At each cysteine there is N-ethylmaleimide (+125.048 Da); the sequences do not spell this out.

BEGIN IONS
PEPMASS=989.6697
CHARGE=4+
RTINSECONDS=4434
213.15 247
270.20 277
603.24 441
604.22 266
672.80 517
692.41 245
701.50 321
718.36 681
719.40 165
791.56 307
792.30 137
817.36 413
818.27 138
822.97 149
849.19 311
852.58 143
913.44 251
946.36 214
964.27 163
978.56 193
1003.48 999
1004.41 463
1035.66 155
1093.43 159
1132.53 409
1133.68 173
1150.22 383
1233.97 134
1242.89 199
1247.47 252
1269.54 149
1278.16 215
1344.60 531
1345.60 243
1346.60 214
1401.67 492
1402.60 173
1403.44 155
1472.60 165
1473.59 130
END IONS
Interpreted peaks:
- 270.20: y2-H2O
- 603.24: y4
- 672.80: y11²⁺
- 701.50: y12²⁺
- 718.36: y5
- 719.40: y5 M+1
- 791.56: b13²⁺
- 817.36: y6
- 818.27: y6 M+1
- 849.19: b14²⁺
- 852.58: b23³⁺
- 913.44: b15²⁺
- 946.36: y7
- 1003.48: y8
- 1004.41: y8 M+1
- 1035.66: b17²⁺
- 1093.43: b9
- 1132.53: y9
- 1133.68: y9 M+1
- 1150.22: b20²⁺
- 1233.97: b22-NH3²⁺ or b22-H2O²⁺
- 1242.89: b22²⁺
- 1247.47: y10
- 1278.16: b23²⁺
- 1344.60: y11
- 1345.60: y11 M+1
- 1401.67: y12
- 1402.60: y12 M+1
- 1472.60: y13
- 1473.59: y13 M+1
First choice: KVDVDEYDENKFVDEEDGGDGQAGPDEGEVDSCLR
Confidence: firm, 99%
Mods: only the fixed ones
Precursor mass error: -0.0 ppm
Matched intensity: 83%
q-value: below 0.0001
Neutral mass: 3954.650 Da
Order not fixed by the main ion series: K1-E9, N10-V13, E16-D17, G18-D20, G21-Q22, S32-R35

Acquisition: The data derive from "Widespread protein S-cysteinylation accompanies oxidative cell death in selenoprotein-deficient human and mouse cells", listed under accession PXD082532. Organisms in this study: Homo sapiens and Mus musculus. Sample details: extract: in-gel tryptic digest. Digest: trypsin. MS instrument: Orbitrap Fusion Lumos | fragmentation: HCD. Low-resolution MS/MS; allow 0.5 m/z on fragment masses.